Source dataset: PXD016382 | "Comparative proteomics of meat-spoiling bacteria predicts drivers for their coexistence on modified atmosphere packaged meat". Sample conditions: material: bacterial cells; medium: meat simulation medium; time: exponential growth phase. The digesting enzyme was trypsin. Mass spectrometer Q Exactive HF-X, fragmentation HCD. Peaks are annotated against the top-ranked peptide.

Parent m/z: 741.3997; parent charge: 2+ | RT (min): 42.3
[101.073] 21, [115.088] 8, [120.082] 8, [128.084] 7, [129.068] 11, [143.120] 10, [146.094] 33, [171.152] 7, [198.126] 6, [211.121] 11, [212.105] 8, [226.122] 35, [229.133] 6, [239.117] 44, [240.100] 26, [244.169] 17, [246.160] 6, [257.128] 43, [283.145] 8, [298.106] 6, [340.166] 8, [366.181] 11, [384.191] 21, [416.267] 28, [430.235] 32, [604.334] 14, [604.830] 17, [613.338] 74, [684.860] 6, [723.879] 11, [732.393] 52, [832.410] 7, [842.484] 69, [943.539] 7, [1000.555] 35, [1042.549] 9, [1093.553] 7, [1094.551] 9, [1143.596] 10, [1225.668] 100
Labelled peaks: 246.160: y2+; 416.267: y4+; 842.484: y8+; 943.539: y9+; 1000.555: y10+; 1225.668: y12+; 613.338: y12++; 257.128: b2+; 604.334: y12-H2O++; 604.830: y12-NH3++; 239.117: b2-H2O+; 240.100: b2-NH3+; 101.073: a1+; 229.133: a2+; 732.393: precursor-H2O++; 198.126: internal QP-CO; 226.122: internal QP; 283.145: internal PQG; 384.191: internal PQGT
Possible peptides:
1. QQPQGTPTLDGLAR (probable, 90%)
Mods: none
Chemical formula: C62H104N20O22
Share of listed intensity explained: 72%
Bond coverage: 6 of 13
Protein match: ATP-dependent Clp protease ATP-binding subunit (C122C_0264, A0A9Q3SW81)
Residues: 160-173
Precursor neutral mass: 1480.785 Da
Residues whose order the peaks leave open: P3-Q4, P7-D10, G11-L12, A13-R14